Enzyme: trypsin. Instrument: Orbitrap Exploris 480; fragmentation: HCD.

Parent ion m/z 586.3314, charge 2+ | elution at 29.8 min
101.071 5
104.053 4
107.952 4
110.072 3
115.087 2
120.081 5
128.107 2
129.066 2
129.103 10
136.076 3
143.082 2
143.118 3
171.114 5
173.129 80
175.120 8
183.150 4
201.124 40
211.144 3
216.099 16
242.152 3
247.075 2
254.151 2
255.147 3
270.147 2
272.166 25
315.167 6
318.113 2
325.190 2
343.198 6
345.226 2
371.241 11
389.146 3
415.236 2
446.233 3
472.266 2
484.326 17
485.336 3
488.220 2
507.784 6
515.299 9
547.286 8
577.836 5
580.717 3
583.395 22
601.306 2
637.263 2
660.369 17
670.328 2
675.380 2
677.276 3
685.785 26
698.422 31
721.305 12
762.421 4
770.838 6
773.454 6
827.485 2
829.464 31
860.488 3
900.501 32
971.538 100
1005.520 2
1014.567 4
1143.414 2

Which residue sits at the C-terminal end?
Arginine, written R.

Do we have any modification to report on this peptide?
None.

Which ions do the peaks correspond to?
175.120,y1
371.241,y3
484.326,y4
583.395,y5
698.422,y6
829.464,y7
415.236,y7++
971.538,y9
201.124,b2
343.198,b4
255.147,y2-NH3
254.151,b3-H2O
325.190,b4-H2O
670.328,b7-H2O
173.129,a2
115.087,int AA-CO
143.082,int AA
143.118,int VA-CO
171.114,int VA
242.152,int VAA
247.075,int MD
318.113,int AMD
104.053,imm M

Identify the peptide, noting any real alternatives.
TVAAMDVLVPR 0.99

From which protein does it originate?
Asparagine--tRNA ligase (asnS, Q72G53, Nitratidesulfovibrio vulgaris), residues 371 to 381.